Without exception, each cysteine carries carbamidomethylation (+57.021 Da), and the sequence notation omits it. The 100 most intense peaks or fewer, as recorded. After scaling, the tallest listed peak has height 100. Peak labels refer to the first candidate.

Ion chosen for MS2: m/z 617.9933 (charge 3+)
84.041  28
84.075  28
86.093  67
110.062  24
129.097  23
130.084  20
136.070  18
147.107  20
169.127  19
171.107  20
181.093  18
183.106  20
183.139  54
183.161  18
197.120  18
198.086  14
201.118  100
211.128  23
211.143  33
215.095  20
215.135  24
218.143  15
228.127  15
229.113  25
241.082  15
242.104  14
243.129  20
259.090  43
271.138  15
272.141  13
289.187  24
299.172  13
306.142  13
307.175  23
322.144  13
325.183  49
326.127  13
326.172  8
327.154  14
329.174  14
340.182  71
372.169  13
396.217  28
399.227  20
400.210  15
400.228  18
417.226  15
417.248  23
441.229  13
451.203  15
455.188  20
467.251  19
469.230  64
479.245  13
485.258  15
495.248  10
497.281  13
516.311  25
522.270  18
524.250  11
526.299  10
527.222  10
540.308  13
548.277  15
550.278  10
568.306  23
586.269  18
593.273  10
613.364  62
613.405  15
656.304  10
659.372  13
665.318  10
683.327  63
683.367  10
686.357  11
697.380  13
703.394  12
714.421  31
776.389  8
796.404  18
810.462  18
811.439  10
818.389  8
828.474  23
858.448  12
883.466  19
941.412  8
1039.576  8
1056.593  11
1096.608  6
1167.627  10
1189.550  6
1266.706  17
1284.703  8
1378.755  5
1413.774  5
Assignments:
mz,ion
289.187,y3 +AAK
417.248,y4 +Q
516.311,y5 +V
613.364,y6 +P
714.421,y7 +T
828.474,y8 +N
1284.703,y12
326.172,b3 +DLP
568.306,b5 +LE
796.404,b7 +EV
130.084,y1-NH3
697.380,y7-NH3
810.462,y8-H2O
811.439,y8-NH3
550.278,b5-H2O
540.308,a5
Suggested sequence: DLPLEEVDINTPVQAAK (99%)
PTMs: none
Elemental formula: C81H134N20O29
Intensity explained: 17%
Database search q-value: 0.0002
Protein: Uracil phosphoribosyltransferase (upp, P39149)
Residues: 47-63
Species: Bacillus subtilis
Observed mass: 1850.958 Da

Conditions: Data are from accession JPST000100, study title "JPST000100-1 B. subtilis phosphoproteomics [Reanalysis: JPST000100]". Material from Bacillus subtilis was analysed. Sample conditions: extract: phosphopeptide enrichment. Proteolysis was carried out with trypsin. Acquisition was done on TripleTOF 5600.